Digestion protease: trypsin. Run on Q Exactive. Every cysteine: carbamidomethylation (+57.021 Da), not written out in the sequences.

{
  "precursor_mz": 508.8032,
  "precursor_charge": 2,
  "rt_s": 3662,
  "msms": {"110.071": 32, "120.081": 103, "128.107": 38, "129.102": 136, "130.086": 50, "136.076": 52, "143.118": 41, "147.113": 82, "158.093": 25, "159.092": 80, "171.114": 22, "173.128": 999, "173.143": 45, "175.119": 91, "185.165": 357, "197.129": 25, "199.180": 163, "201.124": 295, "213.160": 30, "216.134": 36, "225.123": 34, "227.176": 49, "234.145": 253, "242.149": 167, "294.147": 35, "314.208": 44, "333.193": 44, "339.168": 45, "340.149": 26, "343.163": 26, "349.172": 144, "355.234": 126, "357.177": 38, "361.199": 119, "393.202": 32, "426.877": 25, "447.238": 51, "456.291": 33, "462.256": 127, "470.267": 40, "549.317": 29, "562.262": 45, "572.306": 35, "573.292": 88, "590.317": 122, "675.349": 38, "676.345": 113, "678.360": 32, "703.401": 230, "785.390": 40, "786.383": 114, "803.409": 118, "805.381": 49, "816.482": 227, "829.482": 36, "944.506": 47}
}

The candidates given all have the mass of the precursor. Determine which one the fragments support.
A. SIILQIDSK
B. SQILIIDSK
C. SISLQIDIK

Selected: A, SIILQIDSK.

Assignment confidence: near certain
Ions assigned:
y1+ 147.113
y2+ 234.145
y3+ 349.172
y4+ 462.256
y5+ 590.317
y6+ 703.401
y7+ 816.482
b2+ 201.124
b3+ 314.208
y1-H2O+ 129.102
y1-NH3+ 130.086
y2-H2O+ 216.134
y5-H2O+ 572.306
y5-NH3+ 573.292
a2+ 173.128
int II-CO 199.180
int II 227.176
int LQ 242.149
int ILQ 355.234
int QID 357.177